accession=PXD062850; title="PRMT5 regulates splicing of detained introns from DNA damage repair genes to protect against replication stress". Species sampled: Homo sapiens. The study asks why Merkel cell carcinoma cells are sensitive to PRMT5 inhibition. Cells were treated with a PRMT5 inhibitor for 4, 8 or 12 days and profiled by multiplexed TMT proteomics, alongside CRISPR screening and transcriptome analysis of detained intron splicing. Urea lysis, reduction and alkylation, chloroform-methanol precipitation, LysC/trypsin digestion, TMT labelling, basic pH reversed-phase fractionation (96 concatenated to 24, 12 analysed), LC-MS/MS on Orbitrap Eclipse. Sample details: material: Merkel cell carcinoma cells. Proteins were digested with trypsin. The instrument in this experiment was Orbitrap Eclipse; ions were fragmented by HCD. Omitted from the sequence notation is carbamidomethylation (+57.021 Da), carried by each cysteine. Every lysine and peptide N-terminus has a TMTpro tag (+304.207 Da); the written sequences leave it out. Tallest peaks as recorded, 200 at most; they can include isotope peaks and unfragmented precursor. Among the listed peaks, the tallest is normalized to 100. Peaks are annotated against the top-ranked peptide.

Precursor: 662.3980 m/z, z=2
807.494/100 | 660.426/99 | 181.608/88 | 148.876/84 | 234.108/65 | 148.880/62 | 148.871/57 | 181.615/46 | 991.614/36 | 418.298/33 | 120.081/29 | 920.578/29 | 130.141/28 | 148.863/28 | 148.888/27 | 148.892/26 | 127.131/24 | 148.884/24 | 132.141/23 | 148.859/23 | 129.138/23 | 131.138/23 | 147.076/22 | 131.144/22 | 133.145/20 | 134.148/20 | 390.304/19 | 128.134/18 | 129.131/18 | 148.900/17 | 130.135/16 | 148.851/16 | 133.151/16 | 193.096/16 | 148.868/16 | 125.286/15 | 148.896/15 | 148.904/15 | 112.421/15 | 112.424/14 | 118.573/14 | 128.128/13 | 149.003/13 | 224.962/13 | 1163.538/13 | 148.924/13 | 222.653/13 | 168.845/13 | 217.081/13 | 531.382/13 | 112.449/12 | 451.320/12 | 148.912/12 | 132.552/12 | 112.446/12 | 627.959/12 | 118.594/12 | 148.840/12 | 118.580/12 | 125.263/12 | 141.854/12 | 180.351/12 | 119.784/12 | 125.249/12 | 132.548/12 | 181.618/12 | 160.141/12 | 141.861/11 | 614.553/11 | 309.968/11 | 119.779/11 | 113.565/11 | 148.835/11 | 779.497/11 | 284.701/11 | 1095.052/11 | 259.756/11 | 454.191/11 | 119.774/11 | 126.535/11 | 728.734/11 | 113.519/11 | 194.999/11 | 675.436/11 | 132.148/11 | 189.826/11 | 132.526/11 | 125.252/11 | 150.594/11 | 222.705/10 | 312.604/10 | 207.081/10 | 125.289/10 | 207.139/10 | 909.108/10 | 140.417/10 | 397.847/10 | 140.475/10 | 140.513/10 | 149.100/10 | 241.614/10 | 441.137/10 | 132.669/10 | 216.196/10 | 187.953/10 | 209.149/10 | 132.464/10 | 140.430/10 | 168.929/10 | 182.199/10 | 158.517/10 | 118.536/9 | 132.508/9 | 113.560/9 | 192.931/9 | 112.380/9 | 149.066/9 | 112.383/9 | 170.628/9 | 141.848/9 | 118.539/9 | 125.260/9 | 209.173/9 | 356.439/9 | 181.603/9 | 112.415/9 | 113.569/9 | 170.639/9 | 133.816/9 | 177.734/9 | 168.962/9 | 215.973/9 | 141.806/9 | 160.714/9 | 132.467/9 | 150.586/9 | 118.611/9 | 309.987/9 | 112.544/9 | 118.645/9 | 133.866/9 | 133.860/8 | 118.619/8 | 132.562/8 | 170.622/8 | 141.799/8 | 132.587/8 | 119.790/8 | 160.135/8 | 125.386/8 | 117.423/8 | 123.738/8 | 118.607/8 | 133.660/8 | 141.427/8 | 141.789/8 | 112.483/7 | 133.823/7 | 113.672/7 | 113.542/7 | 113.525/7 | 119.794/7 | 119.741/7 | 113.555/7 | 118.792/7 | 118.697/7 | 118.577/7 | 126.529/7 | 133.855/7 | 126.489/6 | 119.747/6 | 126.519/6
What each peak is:
mz,ion
147.076,y1
234.108,y2
418.298,b1
531.382,b2
660.426,b3
807.494,b4
920.578,b5
991.614,b6
217.081,y2-NH3
390.304,a1
779.497,a4
120.081,imm F
127.131,reporter
128.128,reporter
128.134,reporter
129.131,reporter
129.138,reporter
130.135,reporter
130.141,reporter
131.138,reporter
131.144,reporter
132.141,reporter
132.148,reporter
133.145,reporter
133.151,reporter
134.148,reporter
Suggested sequence: ILEFIAVSQ
Certainty: 99%
Competing matches: none
Modifications: only the fixed ones
Molecular formula: C56[13C]7H103N11[15N]2O17
Precursor error: +3.3 ppm
Bond coverage: 8 of 8
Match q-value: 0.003
Source protein: Lon protease homolog, mitochondrial (LONP1, P36776)
Position in protein: 501-509
Measured neutral mass: 1322.781 Da